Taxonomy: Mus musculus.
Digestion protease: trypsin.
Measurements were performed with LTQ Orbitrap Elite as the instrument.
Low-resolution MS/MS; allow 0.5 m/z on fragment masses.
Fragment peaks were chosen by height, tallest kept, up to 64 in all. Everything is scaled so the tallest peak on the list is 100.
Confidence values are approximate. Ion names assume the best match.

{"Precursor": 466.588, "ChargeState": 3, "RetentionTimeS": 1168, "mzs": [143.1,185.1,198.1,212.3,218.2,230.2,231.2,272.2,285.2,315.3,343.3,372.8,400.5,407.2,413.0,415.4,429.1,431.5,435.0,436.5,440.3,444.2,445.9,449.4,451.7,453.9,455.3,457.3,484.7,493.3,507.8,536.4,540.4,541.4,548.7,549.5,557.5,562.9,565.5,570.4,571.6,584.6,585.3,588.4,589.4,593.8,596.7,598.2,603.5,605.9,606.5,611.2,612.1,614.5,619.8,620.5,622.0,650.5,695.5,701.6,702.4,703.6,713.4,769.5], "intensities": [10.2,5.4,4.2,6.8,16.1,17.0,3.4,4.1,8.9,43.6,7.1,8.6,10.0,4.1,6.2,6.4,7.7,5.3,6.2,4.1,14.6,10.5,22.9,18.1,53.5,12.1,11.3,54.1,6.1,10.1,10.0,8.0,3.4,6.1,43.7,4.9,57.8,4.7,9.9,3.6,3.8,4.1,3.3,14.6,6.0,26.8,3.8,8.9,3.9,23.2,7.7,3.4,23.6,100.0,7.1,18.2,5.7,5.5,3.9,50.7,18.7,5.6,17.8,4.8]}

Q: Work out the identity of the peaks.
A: 272.2 -> y(2) +PR, 400.5 -> y(3) +Q, 315.3 -> y(5)^2 +TK, 372.8 -> y(6)^2 +D, 493.3 -> y(8)^2 +QL, 557.5 -> y(9)^2 +Q, 614.5 -> y(10)^2 +N, 285.2 -> b(2) +[Carbamidomethyl]-IN, 541.4 -> b(4) +QQ, 769.5 -> b(6) +LD, 143.1 -> a(1) or b(2)^2

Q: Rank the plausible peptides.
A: [Carbamidomethyl]-INQQLDTKQPR
Confidence: very likely, 85%

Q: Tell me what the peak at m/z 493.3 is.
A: The peak at m/z 493.3 is assigned to y(8)^2, which represents the last 8 residues (QLDTKQPR), charge 2+.

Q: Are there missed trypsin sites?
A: 1 left uncut: after K8.